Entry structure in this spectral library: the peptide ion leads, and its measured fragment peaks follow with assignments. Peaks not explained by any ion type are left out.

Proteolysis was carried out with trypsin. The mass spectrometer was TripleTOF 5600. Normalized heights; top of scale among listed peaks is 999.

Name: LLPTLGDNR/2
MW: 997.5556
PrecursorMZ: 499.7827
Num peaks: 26
112.084 45 imm. R-17
158.092 44 y1-17
175.118 95 y1
181.095 63 internal-PT-18
199.107 87 internal-PT
199.180 227 a2
215.140 31 internal-TL
227.177 126 b2
230.076 37 internal-DN
272.136 196 y2-17
289.163 525 y2
312.192 26 internal-LPT
377.701 25 y7-18(2+)
386.699 999 y7(2+)
404.197 33 y3
443.244 31 y8(2+)
444.184 63 y4-17
461.212 215 y4
484.241 88 internal-PTLGD
557.272 72 y5-17
574.290 469 y5
657.337 51 y6-18
658.319 31 y6-17
675.341 437 y6
754.380 82 y7-18
772.392 929 y7
How sure: 0.99

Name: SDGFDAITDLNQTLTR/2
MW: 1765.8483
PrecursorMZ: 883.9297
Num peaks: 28
120.080 47 imm. F
260.090 74 b3
276.164 111 y2
379.165 74 a4
407.155 67 b4
490.301 142 y4
522.185 112 b5
565.220 77 a6
575.213 85 b6-18
593.214 254 b6
618.368 83 y5
688.284 112 b7-18
706.305 282 b7
732.406 196 y6
807.344 120 b8
845.481 140 y7
874.939 70 precursor-18(2+)
875.427 65 precursor-17(2+)
960.519 206 y8
1035.450 74 b10
1043.560 49 y9-18
1061.559 999 y9
1062.549 56 y9+i
1174.647 89 y10
1245.671 149 y11
1277.591 49 b12
1360.707 122 y12
1592.742 56 b15
How sure: 0.99

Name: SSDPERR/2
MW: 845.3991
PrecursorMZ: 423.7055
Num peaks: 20
112.086 116 imm. R-17
147.077 63 a2
157.060 105 b2-18
158.095 63 y1-17
175.073 116 b2
175.119 263 y1
227.102 137 internal-PE
270.648 126 y4-17(2+)
279.164 999 y4(2+)
286.152 67 internal-ER
314.189 168 y2-17
331.217 200 y2
383.204 63 internal-PER
443.243 266 y3-17
460.267 74 y3
516.198 63 b5
540.291 347 y4-17
557.323 116 y4
655.328 76 y5-17
672.287 42 b6
How sure: 0.99

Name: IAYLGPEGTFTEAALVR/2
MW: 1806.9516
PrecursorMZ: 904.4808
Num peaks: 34
175.119 31 y1
185.128 35 b2
274.184 39 y2
348.191 335 b3
355.234 22 internal-AALV
387.274 52 y3
405.212 60 internal-AYLG
433.279 89 a4
458.310 34 y4
461.281 82 b4
490.294 59 a5
518.289 100 b5
529.341 55 y5
658.380 44 y6
744.385 29 b7
759.441 68 y7
803.411 23 y15-18(2+)
812.443 28 y15(2+)
895.476 74 precursor-18(2+)
902.438 20 b9
906.504 120 y8
1007.551 62 y9
1064.580 146 y10
1175.579 24 y11-18
1193.604 38 y11
1272.661 29 y12-18
1290.673 560 y12
1329.689 44 y13-18
1347.687 999 y13
1348.671 126 y13+i
1348.707 104 y13+i
1442.754 37 y14-18
1460.777 171 y14
1623.825 161 y15
How sure: 0.99